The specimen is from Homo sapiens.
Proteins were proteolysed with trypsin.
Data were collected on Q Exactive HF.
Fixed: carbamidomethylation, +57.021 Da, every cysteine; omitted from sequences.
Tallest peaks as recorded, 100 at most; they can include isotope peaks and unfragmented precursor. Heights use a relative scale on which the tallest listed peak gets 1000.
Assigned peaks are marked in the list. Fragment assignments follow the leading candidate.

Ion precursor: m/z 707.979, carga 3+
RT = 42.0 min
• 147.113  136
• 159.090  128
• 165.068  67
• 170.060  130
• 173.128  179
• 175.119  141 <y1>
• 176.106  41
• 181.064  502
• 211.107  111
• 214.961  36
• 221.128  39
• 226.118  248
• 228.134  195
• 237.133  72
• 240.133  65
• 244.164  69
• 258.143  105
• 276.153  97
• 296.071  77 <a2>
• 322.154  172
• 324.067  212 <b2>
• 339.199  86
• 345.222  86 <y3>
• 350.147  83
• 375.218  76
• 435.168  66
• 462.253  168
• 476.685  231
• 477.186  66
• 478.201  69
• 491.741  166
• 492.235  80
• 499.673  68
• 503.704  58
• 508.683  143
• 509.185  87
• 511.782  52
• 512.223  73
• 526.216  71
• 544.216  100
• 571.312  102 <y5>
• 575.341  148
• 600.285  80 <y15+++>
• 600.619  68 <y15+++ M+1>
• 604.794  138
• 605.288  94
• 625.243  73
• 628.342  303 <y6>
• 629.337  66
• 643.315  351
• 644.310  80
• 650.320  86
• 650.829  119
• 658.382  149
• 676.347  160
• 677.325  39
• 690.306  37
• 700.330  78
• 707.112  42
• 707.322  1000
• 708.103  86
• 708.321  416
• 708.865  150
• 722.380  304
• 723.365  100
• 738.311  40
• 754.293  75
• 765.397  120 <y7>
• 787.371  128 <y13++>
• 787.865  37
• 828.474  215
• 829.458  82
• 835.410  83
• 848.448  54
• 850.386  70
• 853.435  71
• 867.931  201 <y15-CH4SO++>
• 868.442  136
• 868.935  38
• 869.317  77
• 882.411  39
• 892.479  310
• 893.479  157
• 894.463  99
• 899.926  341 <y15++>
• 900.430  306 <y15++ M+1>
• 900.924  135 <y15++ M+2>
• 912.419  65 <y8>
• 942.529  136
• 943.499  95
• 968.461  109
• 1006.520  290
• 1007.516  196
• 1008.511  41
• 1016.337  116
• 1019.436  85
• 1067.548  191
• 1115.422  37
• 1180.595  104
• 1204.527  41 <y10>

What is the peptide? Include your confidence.
M(+31.99)CPQLQQYEM(+15.99)HGPEGLR
How sure: good, 90%